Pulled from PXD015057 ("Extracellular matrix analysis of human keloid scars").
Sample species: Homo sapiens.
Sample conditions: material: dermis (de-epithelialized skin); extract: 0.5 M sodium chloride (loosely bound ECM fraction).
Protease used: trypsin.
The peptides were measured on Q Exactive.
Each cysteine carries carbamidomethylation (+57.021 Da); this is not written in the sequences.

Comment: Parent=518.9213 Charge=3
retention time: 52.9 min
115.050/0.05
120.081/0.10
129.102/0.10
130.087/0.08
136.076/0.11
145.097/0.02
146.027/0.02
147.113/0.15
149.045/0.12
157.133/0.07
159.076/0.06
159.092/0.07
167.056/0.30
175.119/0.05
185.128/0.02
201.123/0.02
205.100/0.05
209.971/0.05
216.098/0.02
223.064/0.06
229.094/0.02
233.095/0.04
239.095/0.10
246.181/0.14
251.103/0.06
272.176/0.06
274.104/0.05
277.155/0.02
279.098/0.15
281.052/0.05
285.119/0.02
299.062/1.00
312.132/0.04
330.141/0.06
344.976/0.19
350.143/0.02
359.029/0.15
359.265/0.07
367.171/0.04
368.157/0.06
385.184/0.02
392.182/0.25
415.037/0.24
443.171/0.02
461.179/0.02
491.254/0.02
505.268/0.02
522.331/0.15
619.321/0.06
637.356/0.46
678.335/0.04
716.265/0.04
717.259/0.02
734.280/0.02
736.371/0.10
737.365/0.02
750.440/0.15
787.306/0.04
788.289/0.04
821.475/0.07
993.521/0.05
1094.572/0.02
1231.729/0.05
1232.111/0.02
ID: GGNTMTGDAIDYLVK (prob. 99%)
Mods: none | Elemental formula: C66H107N17O24S | Share of listed intensity explained: 39% | Backbone bonds with an ion: 12 of 14 | Source protein: Collagen alpha-1(XII) chain (COL12A1, Q99715) | Location: 214-228
What each peak is:
115.050  b2
129.102  y1-H2O
130.087  y1-NH3
136.076  imm Y
147.113  y1
229.094  b3
246.181  y2
274.104  int(TGD)
312.132  b4-H2O
330.141  b4
359.265  y3
392.182  int(IDY)
443.171  b5-H2O
461.179  b5
505.268  int(IDYL)
522.331  y4
637.356  y5
716.265  b8-H2O
717.259  b8-NH3
734.280  b8
750.440  y6
787.306  b9-H2O
788.289  b9-NH3
821.475  y7
993.521  y9
1094.572  y10